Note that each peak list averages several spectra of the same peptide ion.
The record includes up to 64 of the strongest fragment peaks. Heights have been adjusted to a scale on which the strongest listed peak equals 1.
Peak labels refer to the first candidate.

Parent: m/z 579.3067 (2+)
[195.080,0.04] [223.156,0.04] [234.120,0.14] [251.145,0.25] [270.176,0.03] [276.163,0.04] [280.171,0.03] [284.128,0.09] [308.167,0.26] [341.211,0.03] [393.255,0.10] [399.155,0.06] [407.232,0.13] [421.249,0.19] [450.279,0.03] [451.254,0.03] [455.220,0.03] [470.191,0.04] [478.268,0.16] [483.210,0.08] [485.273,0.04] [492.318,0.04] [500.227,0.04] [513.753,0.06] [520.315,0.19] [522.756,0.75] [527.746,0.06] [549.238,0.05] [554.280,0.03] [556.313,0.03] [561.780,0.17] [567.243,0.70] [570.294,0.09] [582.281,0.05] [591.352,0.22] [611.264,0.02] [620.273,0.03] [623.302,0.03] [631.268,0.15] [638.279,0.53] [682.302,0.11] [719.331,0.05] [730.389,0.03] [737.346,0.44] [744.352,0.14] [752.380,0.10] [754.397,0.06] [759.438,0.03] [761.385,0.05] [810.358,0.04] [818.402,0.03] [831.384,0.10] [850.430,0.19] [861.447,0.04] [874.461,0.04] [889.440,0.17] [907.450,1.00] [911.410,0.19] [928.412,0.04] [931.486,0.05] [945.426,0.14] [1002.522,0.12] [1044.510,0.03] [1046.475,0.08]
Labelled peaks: 284.128 [y3+ +GAH], 399.155 [y4+ +D], 470.191 [y5+ +A], 567.243 [y6+ +P], 638.279 [y7+ +A], 737.346 [y8+ +V], 850.430 [y9+ +L], 907.450 [y10+ +G], 1044.510 [y11+ +H], 522.756 [y11++], 251.145 [b2+ +IH], 308.167 [b3+ +G], 421.249 [b4+ +L], 520.315 [b5+ +V], 591.352 [b6+ +A], 759.438 [b8+ +PA], 874.461 [b9+ +D], 931.486 [b10+ +G], 1002.522 [b11+ +A], 549.238 [y6-H2O+], 620.273 [y7-H2O+], 719.331 [y8-H2O+], 889.440 [y10-H2O+], 513.753 [y11-H2O++], 280.171 [a3+], 393.255 [a4+], 492.318 [a5+], 570.294 [precursor-H2O++], 270.176 [internal-GLV], 341.211 [internal-GLVA], 407.232 [internal-HGLV]
Assignment: IHGLVAPADGAH
Certainty: 99%
Formula: C51H80N16O15

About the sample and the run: Source species: Zea mays. Ion dissociation was performed by CID.